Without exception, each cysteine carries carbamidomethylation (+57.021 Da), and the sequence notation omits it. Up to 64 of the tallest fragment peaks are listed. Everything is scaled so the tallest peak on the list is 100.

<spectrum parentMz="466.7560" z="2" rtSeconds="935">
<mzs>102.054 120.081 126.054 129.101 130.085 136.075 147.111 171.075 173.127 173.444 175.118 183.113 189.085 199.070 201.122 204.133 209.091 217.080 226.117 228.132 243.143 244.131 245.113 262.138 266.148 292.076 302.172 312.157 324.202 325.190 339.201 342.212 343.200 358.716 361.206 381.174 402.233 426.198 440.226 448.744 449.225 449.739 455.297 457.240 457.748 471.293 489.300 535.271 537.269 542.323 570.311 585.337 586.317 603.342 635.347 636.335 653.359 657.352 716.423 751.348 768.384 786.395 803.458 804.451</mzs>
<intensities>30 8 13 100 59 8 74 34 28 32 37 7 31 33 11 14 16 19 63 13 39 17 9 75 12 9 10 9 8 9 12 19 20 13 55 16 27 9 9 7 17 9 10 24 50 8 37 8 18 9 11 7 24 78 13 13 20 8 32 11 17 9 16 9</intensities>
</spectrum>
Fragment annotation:
  147.111 y(1) +K
  262.138 y(2) +D
  361.206 y(3) +V
  489.300 y(4) +K
  603.342 y(5) +N
  302.172 y(5)++
  716.423 y(6) +L
  358.716 y(6)++
  803.458 y(7) +S
  402.233 y(7)++
  217.080 b(2) +ES
  786.395 b(7)
  129.101 y(1)-H2O
  130.085 y(1)-NH3
  244.131 y(2)-H2O
  245.113 y(2)-NH3
  471.293 y(4)-H2O
  585.337 y(5)-H2O
  586.317 y(5)-NH3
  199.070 b(2)-H2O
  312.157 b(3)-H2O
  426.198 b(4)-H2O
  653.359 b(6)-H2O
  768.384 b(7)-H2O
  102.054 a(1)
  189.085 a(2)
  457.748 precursor-H2O++
  173.127 int SL-CO
  183.113 int SL-H2O
  201.122 int SL
  228.132 int LN
  243.143 int NK
  342.212 int NKV
  455.297 int LNKV
  457.240 int NKVD
Sequences that fit: {"ESLNKVDK": "99%"}
Formula: C39H69N11O15
Theoretical neutral mass: 931.4975 Da
Mass error: -0.0 ppm
Bonds covered: 7 of 7
Protein: Heptosyltransferase (HMPREF0397_0069, D5RA34)
Residues: 132-139
Protein's organism: Fusobacterium nucleatum
Observed mass: 931.497 Da
Stretches of unproven order: none

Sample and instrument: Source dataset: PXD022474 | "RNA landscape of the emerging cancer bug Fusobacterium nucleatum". The material is from Fusobacterium nucleatum subsp. nucleatum ATCC 23726. Cleaved with trypsin. Run on Orbitrap Fusion, fragmented with HCD.